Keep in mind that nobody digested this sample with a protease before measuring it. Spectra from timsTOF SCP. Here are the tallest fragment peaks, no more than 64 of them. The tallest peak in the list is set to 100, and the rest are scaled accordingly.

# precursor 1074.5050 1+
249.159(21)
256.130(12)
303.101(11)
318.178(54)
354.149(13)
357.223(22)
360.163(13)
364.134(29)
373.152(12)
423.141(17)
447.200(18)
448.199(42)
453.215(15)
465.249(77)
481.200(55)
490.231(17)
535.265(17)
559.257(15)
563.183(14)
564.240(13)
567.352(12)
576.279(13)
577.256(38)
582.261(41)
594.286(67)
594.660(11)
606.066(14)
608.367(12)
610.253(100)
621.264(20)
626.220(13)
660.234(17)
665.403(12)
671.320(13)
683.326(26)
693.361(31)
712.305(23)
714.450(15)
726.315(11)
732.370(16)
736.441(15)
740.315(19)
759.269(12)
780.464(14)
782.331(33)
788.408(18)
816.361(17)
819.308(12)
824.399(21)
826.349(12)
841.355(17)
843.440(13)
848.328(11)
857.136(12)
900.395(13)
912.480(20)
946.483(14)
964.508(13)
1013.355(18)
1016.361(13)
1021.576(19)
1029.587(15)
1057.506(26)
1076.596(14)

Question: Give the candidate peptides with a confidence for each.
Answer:
#1 YSMVEFNGK [0.99]

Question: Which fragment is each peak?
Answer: 318.178 y3, 465.249 y4, 594.286 y5, 693.361 y6, 824.399 y7, 481.200 b4, 610.253 b5, 576.279 y5-H2O, 577.256 y5-NH3, 354.149 a3, 453.215 a4, 582.261 a5, 360.163 internal-MVE, 490.231 internal-VEFN

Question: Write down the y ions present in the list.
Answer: y3, y4, y5, y6 and y7.

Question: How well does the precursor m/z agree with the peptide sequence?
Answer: The error is +11.7 ppm relative to the theoretical m/z of 1074.4925.

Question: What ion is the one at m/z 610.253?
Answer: Identity of m/z 610.253: b5 - the first 5 residues (YSMVE), charge 1+.

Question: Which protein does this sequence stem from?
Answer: DNA damage-binding protein 1 (DDB1, Q16531), residues 871 to 879.